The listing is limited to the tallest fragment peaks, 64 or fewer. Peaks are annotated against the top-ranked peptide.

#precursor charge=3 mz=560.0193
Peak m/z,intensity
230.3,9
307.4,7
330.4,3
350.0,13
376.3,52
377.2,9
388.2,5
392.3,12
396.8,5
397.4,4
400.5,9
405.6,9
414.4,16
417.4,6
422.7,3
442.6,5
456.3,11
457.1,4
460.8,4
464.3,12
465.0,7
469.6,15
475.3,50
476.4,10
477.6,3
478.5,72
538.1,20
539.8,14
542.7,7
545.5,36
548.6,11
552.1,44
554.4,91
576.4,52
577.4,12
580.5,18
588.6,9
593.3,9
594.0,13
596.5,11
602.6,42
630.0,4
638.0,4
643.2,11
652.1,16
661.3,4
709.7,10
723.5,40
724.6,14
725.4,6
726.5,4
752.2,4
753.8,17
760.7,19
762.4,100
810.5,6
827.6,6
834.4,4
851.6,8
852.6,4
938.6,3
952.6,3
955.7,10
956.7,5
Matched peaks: prec-H2O+++ 554.4; b6++ 478.5; y3 576.4; y1 376.3; y2 475.3; b7++ 552.1; b8++ 602.6; y4 723.5; b5++ 414.4; b9++ 652.1; y4 13C 724.6; y3 13C 577.4; y2 13C 476.4; b6 955.7; y1 13C 377.2; y5 851.6; b3++ 307.4; b5 827.6; b6 13C 956.7; y5 13C 852.6; y6 952.6
Leading candidate: (+229.16)-RINLTQFTVK(+229.16) - confident, 99%
Modified residues: a TMT 6/10/11-plex tag on the N-terminus and a TMT 6/10/11-plex tag on K10; Molecular formula: C71[13C]8H134N18[15N]2O19; Theoretical neutral mass: 1677.0343 Da; Error: +1.0 ppm; Bond coverage: 7 of 9; Protein: 60 ribosomal protein L14 (PAPYR_418, A0ABQ8UZG2); Species: Paratrimastix pyriformis; Measured neutral mass: 1677.036 Da; Stretches of unproven order: R1-N3

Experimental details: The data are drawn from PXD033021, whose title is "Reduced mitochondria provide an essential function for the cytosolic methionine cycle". Species: Paratrimastix pyriformis. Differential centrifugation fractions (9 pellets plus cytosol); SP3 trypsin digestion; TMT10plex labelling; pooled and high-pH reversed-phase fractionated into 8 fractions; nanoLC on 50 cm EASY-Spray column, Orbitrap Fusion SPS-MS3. Conditions of this sample: material: cells; tmt channels: differential centrifugation subcellular fractions (LOPIT). Protein cleavage by trypsin. The mass spectrometer used was Orbitrap Fusion, with CID as the fragmentation method. Fragment tolerance: 0.5 m/z.